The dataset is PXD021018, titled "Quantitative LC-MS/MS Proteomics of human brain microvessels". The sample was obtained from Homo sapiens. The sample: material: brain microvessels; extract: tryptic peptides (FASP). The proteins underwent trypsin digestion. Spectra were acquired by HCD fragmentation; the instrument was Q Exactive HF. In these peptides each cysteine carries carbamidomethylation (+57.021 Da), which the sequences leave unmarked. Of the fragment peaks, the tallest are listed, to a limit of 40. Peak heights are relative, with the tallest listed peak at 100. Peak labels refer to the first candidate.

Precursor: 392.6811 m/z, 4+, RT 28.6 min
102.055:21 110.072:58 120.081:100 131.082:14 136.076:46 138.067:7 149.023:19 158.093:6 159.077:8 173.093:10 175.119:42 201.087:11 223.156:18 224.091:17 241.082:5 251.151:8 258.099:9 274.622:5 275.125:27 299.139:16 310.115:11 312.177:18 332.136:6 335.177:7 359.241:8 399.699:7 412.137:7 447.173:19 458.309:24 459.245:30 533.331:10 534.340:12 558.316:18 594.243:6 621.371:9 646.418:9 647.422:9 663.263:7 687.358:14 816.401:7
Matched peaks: 120.081 imm. F | 110.072 imm. H | 175.119 y1 | 459.245 y3 | 275.125 b2 | 102.055 imm. E | 447.173 b4 | 312.177 y2 | 558.316 y4 | 224.091 b4++ | 131.082 internal-SA-CO | 687.358 y5 | 201.087 internal-AE | 310.115 internal-HGD | 173.093 internal-AE-CO | 159.077 internal-SA | 138.067 b2++ | 816.401 y6 | 399.699 y6-H2O++ | 335.177 y5-H2O++ | 663.263 b6-H2O | 332.136 b6-H2O++ | 594.243 b5 | 158.093 y1-NH3
Best hit: HHGDFSAEEVFHR - very strong
Modified residues: none; Molecular formula: C69H94N22O21; Theoretical neutral mass: 1566.6964 Da; Bond coverage: 9 of 12; Protein match: Transmembrane protein 43 (TMEM43, Q9BTV4); Protein's organism: Homo sapiens; Precursor neutral mass: 1566.695 Da